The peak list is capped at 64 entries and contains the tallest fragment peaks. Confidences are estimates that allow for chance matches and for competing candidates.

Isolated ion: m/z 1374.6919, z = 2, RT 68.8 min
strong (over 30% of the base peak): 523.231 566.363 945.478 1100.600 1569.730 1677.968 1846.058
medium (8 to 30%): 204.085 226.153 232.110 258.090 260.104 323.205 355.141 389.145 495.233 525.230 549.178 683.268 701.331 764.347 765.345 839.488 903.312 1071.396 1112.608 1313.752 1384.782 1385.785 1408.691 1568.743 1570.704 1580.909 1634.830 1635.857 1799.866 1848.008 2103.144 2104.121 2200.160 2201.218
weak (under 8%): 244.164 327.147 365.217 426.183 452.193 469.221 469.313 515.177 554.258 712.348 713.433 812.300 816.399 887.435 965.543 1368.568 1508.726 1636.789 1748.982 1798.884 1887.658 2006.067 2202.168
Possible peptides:
- C(+57.02)VEC(+57.02)PPC(+57.02)PAPPVAGPSVFLFPPKPK: near certain
Modified residues: carbamidomethylation on C1, carbamidomethylation on C4 and carbamidomethylation on C7
Elemental formula: C127H194N30O32S3
Monoisotopic mass: 2747.3638 Da
Mass error: +2.0 ppm
Explained intensity: 62%
Bonds covered: 15 of 24
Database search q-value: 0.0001
Source protein: Immunoglobulin heavy constant gamma 2 (IGHG2, P01859)
Residues: 103-127
Precursor neutral mass: 2747.369 Da
Order taken from the database: C1-V2, P11-V12, G14-L19, P22-K23, P24-K25
Assignments:
1677.968: y16
1100.600: y21^2
566.363: y5
523.231: internal PPC(+57.02)PA
1846.058: y18
355.141: internal C(+57.02)PP
839.488: y16^2
323.205: internal PPK
1313.752: y12
2103.144: y20
389.145: b3
1071.396: b9
549.178: b4
226.153: y2-H2O
2200.160: y21
1385.785: y13 iso1
232.110: a2
260.104: b2
1580.909: y15
903.312: b7
1384.782: y13
258.090: internal C(+57.02)P
1748.982: y17
244.164: y2
452.193: internal PPC(+57.02)P
2006.067: y19
365.217: internal APPV
469.313: y4
713.433: y6

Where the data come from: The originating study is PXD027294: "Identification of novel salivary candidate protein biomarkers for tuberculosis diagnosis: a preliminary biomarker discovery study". The sample was prepared from Homo sapiens. Salivary proteins methanol/chloroform precipitated, FASP trypsin digestion, C18 desalting; nanoLC C18 (60 min 6-40% acetonitrile gradient) on Q Exactive Orbitrap, top-10 data-dependent acquisition, positive mode. Recorded for this sample: material: saliva. Proteins were proteolysed with trypsin. Mass spectrometer: Q Exactive. Fragmentation method: HCD.